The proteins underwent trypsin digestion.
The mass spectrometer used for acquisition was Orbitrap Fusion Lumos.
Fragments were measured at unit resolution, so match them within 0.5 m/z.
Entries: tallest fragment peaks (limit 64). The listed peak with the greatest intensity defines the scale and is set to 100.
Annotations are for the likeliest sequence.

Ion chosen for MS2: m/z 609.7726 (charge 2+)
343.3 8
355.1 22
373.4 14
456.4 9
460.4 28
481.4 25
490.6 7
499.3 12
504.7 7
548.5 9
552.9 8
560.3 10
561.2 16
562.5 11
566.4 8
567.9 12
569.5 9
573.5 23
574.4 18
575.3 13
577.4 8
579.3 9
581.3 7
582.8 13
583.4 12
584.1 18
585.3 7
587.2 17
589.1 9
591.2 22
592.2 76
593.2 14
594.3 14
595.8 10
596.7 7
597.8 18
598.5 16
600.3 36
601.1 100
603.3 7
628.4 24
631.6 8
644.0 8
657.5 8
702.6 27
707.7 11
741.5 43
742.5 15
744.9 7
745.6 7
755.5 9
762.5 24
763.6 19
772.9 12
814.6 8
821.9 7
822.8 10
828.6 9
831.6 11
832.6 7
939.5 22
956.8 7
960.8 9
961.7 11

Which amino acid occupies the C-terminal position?
Lysine, written K.

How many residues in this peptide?
Number of residues: 10.

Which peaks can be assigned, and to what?
373.4: y3, 460.4: y4, 573.5: y5, 702.6: y6, 831.6: y7, 814.6: y7-NH3, 499.3: b4-H2O, 628.4: b5-H2O, 741.5: b6-H2O, 601.1: precursor-H2O++, 742.5: b6-H2O isotope, 832.6: y7 isotope

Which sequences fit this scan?
EEEEELSEPK
Confidence: 0.99

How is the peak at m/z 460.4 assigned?
The peak at m/z 460.4 is y4: the last 4 residues (SEPK), charge 1+.

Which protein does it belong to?
Elongation factor Ts (SELMODRAFT_60716, D8QTN3), residues 340 to 349; the same sequence is also encoded elsewhere (other genes: 1).